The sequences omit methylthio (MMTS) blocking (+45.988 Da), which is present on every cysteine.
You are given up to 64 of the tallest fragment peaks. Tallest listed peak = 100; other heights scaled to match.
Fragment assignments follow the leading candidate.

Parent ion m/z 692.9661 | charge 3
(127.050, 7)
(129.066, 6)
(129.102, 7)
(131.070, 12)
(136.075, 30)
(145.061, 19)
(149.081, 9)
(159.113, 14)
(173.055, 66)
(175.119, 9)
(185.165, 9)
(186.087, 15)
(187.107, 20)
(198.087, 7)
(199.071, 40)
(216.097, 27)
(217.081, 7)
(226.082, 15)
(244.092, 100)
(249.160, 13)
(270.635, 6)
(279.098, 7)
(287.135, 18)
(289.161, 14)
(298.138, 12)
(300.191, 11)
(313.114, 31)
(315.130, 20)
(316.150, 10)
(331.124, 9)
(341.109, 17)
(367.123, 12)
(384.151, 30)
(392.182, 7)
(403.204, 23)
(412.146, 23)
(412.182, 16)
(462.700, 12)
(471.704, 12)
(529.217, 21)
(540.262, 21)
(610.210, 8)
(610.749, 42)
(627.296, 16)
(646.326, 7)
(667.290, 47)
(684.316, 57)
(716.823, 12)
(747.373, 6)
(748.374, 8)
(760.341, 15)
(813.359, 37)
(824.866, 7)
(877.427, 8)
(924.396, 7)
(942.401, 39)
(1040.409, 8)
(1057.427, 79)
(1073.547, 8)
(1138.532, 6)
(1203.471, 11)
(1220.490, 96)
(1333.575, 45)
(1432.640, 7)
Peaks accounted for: 129.07 -> internal-GA; 136.08 -> immonium Y; 145.06 -> a2; 159.11 -> internal-SV-CO; 173.06 -> b2; 175.12 -> y1; 186.09 -> internal-AN; 187.11 -> internal-SV; 199.07 -> internal-ES-H2O; 216.10 -> a3; 217.08 -> internal-ES; 226.08 -> b3-H2O; 244.09 -> b3; 270.64 -> y5++; 279.10 -> internal-YD; 287.14 -> a4; 289.16 -> y3; 298.14 -> internal-ESV-H2O; 300.19 -> internal-SVL; 313.11 -> internal-NES-H2O; 315.13 -> b4; 316.15 -> internal-ESV; 331.12 -> internal-NES; 392.18 -> internal-LYD; 403.20 -> y4; 412.15 -> b5-NH3; 462.70 -> y9-H2O++; 471.70 -> y9++; 529.22 -> y10++; 540.26 -> y5; 610.75 -> y11++; 627.30 -> y6; 667.29 -> y12++; 684.32 -> y7; 716.82 -> y13++; 760.34 -> y14++; 813.36 -> y8; 824.87 -> y15++; 924.40 -> y9-H2O; 942.40 -> y9; 1040.41 -> y10-NH3; 1057.43 -> y10; 1203.47 -> y11-NH3; 1220.49 -> y11; 1333.58 -> y12; 1432.64 -> y13
Best match: N(+0.98)GAANESVLYDEEGSHNGGR
How sure: high
Calculated mass: 2075.8781 Da; Precursor error: -0.8 ppm; Matched intensity: 86%; Backbone bonds with an ion: 17 of 19; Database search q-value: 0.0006; Observed mass: 2075.876 Da; Residues whose order the peaks leave open: N1-G2

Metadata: Sample source (organism): Marchantia polymorpha. The enzyme used for digestion was trypsin. Acquired on Orbitrap Exploris 480 with HCD.